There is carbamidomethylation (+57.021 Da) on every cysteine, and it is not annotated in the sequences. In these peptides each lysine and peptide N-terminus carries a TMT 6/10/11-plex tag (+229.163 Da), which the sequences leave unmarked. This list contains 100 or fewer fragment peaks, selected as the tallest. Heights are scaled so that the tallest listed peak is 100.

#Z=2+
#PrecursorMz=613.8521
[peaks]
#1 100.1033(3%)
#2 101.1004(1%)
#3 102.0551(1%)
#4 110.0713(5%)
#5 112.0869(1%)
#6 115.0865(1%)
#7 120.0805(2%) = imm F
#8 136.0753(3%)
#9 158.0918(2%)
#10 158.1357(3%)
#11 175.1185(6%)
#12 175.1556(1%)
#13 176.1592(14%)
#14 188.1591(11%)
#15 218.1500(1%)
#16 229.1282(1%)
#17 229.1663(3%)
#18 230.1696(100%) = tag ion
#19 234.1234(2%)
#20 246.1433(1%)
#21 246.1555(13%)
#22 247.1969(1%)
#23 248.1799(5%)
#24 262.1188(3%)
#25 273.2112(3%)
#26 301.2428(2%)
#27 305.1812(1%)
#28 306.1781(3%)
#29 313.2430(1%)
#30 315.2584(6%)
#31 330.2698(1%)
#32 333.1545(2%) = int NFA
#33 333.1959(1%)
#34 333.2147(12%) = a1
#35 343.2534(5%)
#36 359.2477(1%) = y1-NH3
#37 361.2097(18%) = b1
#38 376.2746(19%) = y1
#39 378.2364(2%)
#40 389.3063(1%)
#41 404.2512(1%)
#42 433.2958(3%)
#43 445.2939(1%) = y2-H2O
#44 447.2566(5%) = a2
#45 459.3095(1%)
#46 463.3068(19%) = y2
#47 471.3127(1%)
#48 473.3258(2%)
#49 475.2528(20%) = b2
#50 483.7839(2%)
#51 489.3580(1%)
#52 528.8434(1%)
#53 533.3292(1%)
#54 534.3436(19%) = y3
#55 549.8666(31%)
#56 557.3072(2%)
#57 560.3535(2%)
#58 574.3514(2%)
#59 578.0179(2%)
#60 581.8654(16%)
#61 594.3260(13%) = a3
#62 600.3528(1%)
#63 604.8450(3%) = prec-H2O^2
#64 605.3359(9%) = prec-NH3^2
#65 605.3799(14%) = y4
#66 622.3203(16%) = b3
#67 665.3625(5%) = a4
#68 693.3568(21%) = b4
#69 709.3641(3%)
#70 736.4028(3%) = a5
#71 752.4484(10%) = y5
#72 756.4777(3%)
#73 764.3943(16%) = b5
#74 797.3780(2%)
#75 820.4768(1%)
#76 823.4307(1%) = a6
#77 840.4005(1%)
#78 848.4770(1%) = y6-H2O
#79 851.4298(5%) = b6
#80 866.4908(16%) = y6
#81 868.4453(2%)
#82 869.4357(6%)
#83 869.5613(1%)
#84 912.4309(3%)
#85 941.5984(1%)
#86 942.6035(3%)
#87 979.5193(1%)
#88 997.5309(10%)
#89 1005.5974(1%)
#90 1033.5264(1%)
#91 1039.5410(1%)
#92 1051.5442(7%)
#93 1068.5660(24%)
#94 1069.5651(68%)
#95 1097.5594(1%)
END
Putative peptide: MNFAASK (confidence 0.99)
Chemical formula: C49[13C]8H93N11[15N]2O14S | Matched intensity: 52% | Cleavages seen: 6 of 6 | From protein: AAA+ ATPase domain-containing protein (NEMVEDRAFT_v1g244806, A7SF03) | Taxon: Nematostella vectensis | Observed mass: 1225.690 Da | Order not shown by the fragments: none

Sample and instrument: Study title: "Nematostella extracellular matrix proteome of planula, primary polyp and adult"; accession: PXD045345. Derived from Nematostella vectensis. Conditions of this sample: material: decellularized mesoglea (extracellular matrix). Protease used: trypsin. Source instrument: Q Exactive.